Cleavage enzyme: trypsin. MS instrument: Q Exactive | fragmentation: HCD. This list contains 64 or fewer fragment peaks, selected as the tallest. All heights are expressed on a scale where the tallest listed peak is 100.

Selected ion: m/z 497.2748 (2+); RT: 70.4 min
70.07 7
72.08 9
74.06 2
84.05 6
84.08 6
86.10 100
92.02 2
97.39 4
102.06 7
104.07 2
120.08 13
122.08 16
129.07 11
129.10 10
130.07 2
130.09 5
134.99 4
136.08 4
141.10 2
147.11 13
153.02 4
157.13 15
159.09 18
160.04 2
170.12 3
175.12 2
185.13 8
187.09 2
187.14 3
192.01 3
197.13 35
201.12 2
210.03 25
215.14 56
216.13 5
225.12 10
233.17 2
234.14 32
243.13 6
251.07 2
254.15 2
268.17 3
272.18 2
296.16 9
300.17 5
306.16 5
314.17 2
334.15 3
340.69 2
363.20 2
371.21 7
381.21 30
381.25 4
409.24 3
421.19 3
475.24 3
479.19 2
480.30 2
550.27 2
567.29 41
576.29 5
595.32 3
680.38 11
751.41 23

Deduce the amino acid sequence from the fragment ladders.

Precursor at m/z 497.2748 and 2+, hence neutral mass 992.535 Da.

Reading the y ions from the C-terminus, with water plus a proton (19.018) as the start:
y1 147.11: +128.09 = K
y2 234.14: +87.03 = S
y3 381.21: +147.07 = F
y4 567.29: +186.08 = W
y5 680.38: +113.09 = L/I
y6 751.41: +71.03 = A
Subtracting the last y ion from MH+: 242.13 = perhaps E + L/I, or K + N (order unknown)

b series, read from the N-terminus, starting from a proton (1.007):
b2 243.13: +242.12 = perhaps E + L/I, or K + N (order unknown)
b3 314.17: +71.04 = A

Together the steps give [242.12 Da]ALWFSK, with each open stretch written as its mass. Each L may be isoleucine.

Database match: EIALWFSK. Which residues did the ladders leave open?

EI accounts for the 242.12 gap (calc. 242.127).
Calculated mass 992.533 Da; observed 992.535 Da.

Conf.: 0.99
Peak annotations: 84.05 is immonium E-H2O; 84.08 is immonium K-NH3; 86.10 is immonium L/I; 102.06 is a1; 120.08 is immonium F; 129.10 is y1-H2O; 130.09 is y1-NH3; 147.11 is y1; 157.13 is int(IA-CO); 159.09 is immonium W; 185.13 is int(IA); 215.14 is a2; 216.13 is y2-H2O; 225.12 is b2-H2O; 234.14 is y2; 243.13 is b2; 272.18 is int(LW-CO); 296.16 is b3-H2O; 300.17 is int(LW); 306.16 is int(WF-CO); 314.17 is b3; 334.15 is int(WF); 340.69 is y5++; 363.20 is y3-H2O; 371.21 is int(ALW); 381.21 is y3; 409.24 is b4-H2O; 421.19 is int(WFS); 550.27 is y4-NH3; 567.29 is y4; 595.32 is b5-H2O; 680.38 is y5; 751.41 is y6